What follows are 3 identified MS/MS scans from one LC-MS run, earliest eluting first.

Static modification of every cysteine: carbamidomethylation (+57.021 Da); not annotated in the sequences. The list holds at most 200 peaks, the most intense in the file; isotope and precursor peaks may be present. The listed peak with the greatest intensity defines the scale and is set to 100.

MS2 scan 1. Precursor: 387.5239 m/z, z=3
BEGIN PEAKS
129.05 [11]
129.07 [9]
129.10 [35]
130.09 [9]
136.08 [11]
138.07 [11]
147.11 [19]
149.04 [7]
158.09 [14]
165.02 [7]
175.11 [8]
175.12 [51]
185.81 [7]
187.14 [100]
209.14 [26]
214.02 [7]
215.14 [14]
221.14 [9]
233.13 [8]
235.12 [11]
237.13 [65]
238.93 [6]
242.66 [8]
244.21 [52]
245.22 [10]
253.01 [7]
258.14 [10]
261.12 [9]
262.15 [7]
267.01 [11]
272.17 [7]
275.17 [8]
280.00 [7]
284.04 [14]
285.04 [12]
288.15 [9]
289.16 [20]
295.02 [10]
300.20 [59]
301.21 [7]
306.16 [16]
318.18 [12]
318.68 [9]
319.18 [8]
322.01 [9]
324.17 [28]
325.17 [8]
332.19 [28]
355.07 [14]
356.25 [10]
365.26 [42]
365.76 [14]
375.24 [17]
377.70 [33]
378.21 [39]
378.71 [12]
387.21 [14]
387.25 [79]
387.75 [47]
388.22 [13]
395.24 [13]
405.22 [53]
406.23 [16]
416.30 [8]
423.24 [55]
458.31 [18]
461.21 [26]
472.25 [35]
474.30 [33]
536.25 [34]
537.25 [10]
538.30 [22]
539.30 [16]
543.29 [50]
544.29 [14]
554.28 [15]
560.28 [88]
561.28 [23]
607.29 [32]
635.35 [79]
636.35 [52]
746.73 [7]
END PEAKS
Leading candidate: HVSVMAGM[Oxidation]GQK - 99%
Intensity explained: 31%; Bond coverage: 8 of 10; Neutral mass: 1159.550 Da
Explained peaks: y1 at 147.11 | y2 at 275.17 | y3 at 332.19 | y5 at 536.25 | y6 at 607.29 | b2 at 237.13 | b3 at 324.17 | b4 at 423.24 | b5 at 554.28 | y1-H2O at 129.10 | y1-NH3 at 130.09 | y2-NH3 at 258.14 | y5-CH4SO at 472.25 | y6-CH4SO at 543.29 | b3-H2O at 306.16 | b4-H2O at 405.22 | a2 at 209.14 | a4 at 395.24 | b3 isotope at 325.17 | b4-H2O isotope at 406.23 | y5 isotope at 537.25 | y6-CH4SO isotope at 544.29

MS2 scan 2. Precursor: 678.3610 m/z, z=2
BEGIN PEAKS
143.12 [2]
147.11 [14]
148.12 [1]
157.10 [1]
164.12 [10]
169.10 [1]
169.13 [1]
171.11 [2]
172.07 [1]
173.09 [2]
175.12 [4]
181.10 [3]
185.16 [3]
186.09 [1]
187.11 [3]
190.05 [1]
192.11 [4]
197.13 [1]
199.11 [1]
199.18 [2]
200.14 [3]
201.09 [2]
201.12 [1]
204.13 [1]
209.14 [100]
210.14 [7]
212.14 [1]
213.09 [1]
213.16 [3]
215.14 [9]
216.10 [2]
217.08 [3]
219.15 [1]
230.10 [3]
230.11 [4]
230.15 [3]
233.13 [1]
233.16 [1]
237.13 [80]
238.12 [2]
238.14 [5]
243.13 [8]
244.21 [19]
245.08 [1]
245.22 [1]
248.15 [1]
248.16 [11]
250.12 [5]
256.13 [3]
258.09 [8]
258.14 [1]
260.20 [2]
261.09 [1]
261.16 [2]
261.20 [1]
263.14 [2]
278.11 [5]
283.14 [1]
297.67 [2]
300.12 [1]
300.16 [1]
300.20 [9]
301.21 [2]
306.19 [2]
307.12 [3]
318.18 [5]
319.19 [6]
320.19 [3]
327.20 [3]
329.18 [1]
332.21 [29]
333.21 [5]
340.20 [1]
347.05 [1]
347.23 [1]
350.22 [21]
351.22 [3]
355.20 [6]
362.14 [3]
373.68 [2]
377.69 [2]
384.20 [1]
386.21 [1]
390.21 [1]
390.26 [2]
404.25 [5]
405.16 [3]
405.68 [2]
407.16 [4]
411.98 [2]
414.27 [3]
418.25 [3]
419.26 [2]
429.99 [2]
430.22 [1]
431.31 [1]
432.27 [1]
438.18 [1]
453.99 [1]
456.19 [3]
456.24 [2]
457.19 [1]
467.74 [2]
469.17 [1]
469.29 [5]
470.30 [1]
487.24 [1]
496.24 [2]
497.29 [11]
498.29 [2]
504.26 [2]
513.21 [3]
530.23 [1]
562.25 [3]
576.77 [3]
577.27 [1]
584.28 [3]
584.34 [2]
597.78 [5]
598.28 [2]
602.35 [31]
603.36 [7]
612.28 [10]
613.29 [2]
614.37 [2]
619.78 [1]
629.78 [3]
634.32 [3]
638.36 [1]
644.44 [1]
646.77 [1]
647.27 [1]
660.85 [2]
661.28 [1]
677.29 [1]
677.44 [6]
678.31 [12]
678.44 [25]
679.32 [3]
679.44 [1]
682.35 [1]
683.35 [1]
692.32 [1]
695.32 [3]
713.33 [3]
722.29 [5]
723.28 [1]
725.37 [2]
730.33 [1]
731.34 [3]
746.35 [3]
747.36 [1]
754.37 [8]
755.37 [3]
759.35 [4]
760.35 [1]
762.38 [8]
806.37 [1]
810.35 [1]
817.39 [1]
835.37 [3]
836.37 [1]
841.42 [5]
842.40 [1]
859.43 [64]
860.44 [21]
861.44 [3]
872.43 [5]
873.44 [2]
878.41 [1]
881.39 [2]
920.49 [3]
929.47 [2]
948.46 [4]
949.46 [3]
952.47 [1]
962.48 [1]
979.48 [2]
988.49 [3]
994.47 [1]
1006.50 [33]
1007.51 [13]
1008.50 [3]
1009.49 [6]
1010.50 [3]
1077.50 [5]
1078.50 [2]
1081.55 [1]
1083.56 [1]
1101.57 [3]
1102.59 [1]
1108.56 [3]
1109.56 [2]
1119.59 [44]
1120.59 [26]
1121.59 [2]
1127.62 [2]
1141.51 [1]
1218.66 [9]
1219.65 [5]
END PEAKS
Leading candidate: HVIFPCPTGVTK - 99%
Intensity explained: 66%; Bond coverage: 10 of 11; Neutral mass: 1354.707 Da
Explained peaks: y1 at 147.11 | y2 at 248.16 | y3 at 347.23 | y4 at 404.25 | y6 at 602.35 | y7 at 762.38 | y8 at 859.43 | y8 2+ at 430.22 | y9 at 1006.50 | y10 at 1119.59 | y11 at 1218.66 | b2 at 237.13 | b3 at 350.22 | b4 at 497.29 | b6 at 754.37 | b6 2+ at 377.69 | b8 at 952.47 | b9 at 1009.49 | b10 at 1108.56 | y2-H2O at 230.15 | y6-H2O at 584.34 | y8-H2O at 841.42 | y8-NH3 at 842.40 | y9-H2O at 988.49 | y10-H2O at 1101.57 | b3-H2O at 332.21 | b8-H2O 2+ at 467.74 | b9-H2O 2+ at 496.24 | a2 at 209.14 | a4 at 469.29 | int(GV) at 157.10 | int(PT-CO) at 171.11 | int(PT-H2O) at 181.10 | int(VI-CO) at 185.16 | int(PT) at 199.11 | int(VT) at 201.12 | int(VI) at 213.16 | int(PC-CO) at 230.10 | int(IF-CO) at 233.16 | int(PTG-H2O) at 238.12 | int(PTG) at 256.13 | int(PC) at 258.09 | int(TGV) at 258.14 | int(IF) at 261.16 | int(PTGV) at 355.20 | int(FPC) at 405.16 | int(PCPT) at 456.19 | int(PTGVT) at 456.24 | int(PCPTG) at 513.21 | int(PCPTGV) at 612.28 | y1 isotope at 148.12 | a2 isotope at 210.14 | b2 isotope at 238.14 | b3-H2O isotope at 333.21 | b3 isotope at 351.22 | int(PCPT) isotope at 457.19 | a4 isotope at 470.30 | b4 isotope at 498.29 | y6 isotope at 603.36 | int(PCPTGV) isotope at 613.29 | b6 isotope at 755.37 | y8 isotope at 860.44 | y8 2nd isotope at 861.44 | y9 isotope at 1007.51 | y9 2nd isotope at 1008.50 | b9 isotope at 1010.50 | y10-H2O isotope at 1102.59 | b10 isotope at 1109.56 | y10 isotope at 1120.59 | y10 2nd isotope at 1121.59 | y11 isotope at 1219.65

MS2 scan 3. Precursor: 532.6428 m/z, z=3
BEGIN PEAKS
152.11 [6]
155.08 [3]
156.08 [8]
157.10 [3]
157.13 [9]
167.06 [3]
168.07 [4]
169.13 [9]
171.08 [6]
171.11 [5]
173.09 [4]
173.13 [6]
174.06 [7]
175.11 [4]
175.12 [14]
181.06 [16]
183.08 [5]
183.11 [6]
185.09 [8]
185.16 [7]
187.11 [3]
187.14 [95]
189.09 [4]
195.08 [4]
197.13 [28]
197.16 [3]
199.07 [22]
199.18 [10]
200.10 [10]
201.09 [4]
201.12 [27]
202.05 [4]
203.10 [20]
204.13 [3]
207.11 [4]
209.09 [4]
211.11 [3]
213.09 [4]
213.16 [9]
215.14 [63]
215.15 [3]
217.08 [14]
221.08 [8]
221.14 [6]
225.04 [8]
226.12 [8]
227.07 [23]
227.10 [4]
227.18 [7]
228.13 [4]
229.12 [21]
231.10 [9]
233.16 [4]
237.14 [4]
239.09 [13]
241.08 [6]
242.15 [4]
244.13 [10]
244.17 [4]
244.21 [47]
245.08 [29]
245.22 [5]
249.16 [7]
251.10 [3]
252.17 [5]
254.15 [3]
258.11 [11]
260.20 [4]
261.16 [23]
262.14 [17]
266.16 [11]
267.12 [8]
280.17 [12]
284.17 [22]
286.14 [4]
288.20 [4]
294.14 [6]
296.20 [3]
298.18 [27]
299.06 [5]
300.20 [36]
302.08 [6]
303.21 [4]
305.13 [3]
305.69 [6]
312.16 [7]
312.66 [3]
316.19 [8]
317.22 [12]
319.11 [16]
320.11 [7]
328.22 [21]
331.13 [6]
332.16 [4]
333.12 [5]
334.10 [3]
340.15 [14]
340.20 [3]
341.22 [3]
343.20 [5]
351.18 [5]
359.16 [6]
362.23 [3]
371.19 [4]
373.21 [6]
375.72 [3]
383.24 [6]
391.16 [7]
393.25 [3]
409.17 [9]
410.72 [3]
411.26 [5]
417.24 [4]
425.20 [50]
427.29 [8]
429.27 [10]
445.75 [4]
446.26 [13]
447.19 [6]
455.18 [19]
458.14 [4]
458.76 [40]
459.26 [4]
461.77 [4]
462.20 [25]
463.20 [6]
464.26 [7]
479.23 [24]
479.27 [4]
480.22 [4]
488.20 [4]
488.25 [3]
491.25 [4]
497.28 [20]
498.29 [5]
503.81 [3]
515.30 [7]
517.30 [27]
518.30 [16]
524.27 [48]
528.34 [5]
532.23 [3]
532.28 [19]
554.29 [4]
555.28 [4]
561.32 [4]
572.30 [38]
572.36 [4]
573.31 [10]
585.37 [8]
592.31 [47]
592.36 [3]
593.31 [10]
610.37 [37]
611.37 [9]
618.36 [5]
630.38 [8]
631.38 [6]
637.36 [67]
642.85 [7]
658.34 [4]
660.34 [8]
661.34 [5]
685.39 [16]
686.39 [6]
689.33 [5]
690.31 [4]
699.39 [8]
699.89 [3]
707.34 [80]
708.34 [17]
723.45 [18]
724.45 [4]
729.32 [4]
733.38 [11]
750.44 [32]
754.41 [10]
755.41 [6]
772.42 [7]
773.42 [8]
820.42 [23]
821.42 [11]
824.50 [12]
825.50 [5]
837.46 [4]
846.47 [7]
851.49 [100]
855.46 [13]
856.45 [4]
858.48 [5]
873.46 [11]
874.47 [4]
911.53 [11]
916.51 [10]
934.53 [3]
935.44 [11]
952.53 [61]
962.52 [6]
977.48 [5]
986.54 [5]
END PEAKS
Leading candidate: KIQSDISTLINVHK - 90%
Intensity explained: 14%; Bond coverage: 8 of 13; Species: Entamoeba histolytica; Neutral mass: 1594.907 Da
Explained peaks: y2 at 284.17 | y3 at 383.24 | y4 at 497.28 | y5 at 610.37 | y5 2+ at 305.69 | y6 at 723.45 | y6 2+ at 362.23 | y7 at 824.50 | y8 at 911.53 | b5 at 572.30 | b6 at 685.39 | b6 2+ at 343.20 | b7 at 772.42 | b8 at 873.46 | b9 at 986.54 | y2-H2O at 266.16 | y9-H2O 2+ at 503.81 | y10-H2O 2+ at 561.32 | b5-H2O at 554.29 | b5-NH3 at 555.28 | b7-H2O at 754.41 | b8-H2O at 855.46 | y4 isotope at 498.29 | b5 isotope at 573.31 | y5 isotope at 611.37 | b6 isotope at 686.39 | y6 isotope at 724.45 | b7-H2O isotope at 755.41 | y7 isotope at 825.50 | b8-H2O isotope at 856.45 | b8 isotope at 874.47
Looks chimeric with: ITTIIVYDK [z=2] - b2 at 215.14 | y2 at 262.14 | b3 at 316.19 | y3 at 425.20 | b4 at 429.27 | y4 at 524.27 | y5 at 637.36 | y6 at 750.44 | y7 at 851.49 | y8 at 952.53

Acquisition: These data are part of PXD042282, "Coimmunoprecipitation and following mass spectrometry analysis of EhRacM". Species of origin: Entamoeba histolytica HM-1:IMSS. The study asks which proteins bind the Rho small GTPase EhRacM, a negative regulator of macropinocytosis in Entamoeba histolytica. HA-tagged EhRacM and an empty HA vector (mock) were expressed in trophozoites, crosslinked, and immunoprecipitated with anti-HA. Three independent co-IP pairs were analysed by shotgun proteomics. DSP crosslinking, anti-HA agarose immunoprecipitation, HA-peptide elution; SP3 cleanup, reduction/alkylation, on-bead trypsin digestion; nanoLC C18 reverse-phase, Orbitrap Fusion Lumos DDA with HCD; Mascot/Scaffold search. The sample: strain: HM-1:IMSS; material: trophozoites; genotype: HA-EhRacM overexpression; treatment: DSP crosslinking; medium: BIS medium; extract: anti-HA co-immunoprecipitation eluate. The peptides result from digestion with trypsin. MS/MS acquired on Orbitrap Fusion Lumos.